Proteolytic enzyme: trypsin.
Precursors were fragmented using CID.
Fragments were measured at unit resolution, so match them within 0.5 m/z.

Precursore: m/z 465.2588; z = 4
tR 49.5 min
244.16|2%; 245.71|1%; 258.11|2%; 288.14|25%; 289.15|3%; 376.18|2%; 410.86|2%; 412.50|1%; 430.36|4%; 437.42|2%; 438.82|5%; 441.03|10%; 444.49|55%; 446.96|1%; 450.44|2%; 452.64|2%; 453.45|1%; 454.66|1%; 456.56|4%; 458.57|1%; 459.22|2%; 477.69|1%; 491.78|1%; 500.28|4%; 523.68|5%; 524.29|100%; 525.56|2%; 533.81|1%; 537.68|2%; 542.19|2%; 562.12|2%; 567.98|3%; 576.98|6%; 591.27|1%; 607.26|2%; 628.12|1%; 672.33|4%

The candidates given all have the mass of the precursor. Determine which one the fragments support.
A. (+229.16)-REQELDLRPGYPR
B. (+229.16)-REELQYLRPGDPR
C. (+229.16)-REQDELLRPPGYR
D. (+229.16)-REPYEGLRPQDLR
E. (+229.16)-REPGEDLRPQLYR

D, sequence (+229.16)-REPYEGLRPQDLR.

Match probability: 95%
What each peak is: y2 +LR (288.14); y11++ (672.33); b2++ +(+229.16)-RE (258.11); b11+++ (524.29); y7-NH3++ (441.03)